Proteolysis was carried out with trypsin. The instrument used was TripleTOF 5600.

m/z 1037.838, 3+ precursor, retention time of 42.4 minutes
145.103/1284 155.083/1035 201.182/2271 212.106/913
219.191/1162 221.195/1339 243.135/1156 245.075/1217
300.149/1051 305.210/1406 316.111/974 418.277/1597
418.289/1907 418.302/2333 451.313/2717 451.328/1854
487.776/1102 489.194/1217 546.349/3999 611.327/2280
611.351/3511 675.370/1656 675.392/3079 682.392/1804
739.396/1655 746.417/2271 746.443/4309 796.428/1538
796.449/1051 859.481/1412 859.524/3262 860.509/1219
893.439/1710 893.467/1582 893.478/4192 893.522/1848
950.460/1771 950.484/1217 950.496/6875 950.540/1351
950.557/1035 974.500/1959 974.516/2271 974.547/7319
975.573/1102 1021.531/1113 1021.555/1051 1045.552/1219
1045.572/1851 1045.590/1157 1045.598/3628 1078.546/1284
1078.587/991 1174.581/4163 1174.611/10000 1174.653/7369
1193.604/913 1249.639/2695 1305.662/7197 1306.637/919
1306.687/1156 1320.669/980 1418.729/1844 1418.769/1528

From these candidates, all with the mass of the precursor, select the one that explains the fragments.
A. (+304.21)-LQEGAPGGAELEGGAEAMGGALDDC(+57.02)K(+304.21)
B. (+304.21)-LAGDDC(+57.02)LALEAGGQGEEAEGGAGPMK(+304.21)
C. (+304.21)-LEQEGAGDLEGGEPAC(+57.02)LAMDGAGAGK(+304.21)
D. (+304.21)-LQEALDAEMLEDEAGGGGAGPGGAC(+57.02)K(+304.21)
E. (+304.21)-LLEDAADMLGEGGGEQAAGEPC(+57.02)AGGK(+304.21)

The peptide is (+304.21)-LQEALDAEMLEDEAGGGGAGPGGAC(+57.02)K(+304.21) (D). Totals of matched b and y ions: 5 for A, 3 for B, 3 for C, 21 for D and 4 for E.

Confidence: firm
Ions assigned: 155.083 int. GP, 243.135 int. LE, 245.075 int. ED, 305.210 whole tag, 418.302 b1, 451.313 y1, 546.349 b2, 611.351 y2, 675.392 b3, 682.392 y3, 739.396 y4, 746.443 b4, 796.428 y5, 859.524 b5, 893.478 y6, 950.496 y7, 974.547 b6, 1021.531 y8, 1045.590 b7, 1078.546 y9, 1174.611 b8, 1249.639 y12, 1305.662 b9, 1320.669 y13, 1418.769 b10